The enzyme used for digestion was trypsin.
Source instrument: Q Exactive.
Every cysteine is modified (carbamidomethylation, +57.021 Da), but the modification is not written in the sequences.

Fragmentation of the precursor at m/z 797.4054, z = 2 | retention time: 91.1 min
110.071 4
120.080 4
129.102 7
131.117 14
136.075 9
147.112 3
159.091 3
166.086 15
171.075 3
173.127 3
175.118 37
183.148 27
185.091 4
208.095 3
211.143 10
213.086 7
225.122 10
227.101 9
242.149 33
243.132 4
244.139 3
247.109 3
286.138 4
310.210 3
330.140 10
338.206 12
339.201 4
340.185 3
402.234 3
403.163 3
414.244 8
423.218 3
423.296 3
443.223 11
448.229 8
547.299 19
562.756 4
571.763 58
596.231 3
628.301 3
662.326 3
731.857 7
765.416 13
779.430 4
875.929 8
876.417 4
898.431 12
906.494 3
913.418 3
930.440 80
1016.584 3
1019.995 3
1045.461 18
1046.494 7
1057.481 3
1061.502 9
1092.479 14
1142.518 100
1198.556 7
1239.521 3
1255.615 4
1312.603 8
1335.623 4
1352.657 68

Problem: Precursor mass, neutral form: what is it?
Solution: Take the m/z, subtract 1.00728, multiply what remains by 2, and you get 1592.796 Da.

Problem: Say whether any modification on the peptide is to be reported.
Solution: None to report.

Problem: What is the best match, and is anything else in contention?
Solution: IQPLPDGPNDVSWR (99%)

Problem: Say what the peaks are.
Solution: 159.091 is imm. W, 175.118 is y1, 183.148 is int. PL-CO, 185.091 is int. PD-CO, 211.143 is int. PL, 213.086 is int. PD, 225.122 is b2-NH3, 242.149 is b2, 339.201 is b3, 448.229 is y3, 547.299 is y4, 562.756 is y10-H2O++, 571.763 is y10++, 596.231 is int. PDGPND, 628.301 is y11++, 662.326 is y5, 731.857 is y13-H2O++, 913.418 is y8-NH3, 930.440 is y8, 1045.461 is y9, 1142.518 is y10, 1255.615 is y11, 1335.623 is y12-NH3, 1352.657 is y12

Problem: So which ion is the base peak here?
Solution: The peak at m/z 1142.518 is assigned to y10, which represents the last 10 residues (PDGPNDVSWR), charge 1+.

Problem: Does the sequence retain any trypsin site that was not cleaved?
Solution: No missed sites.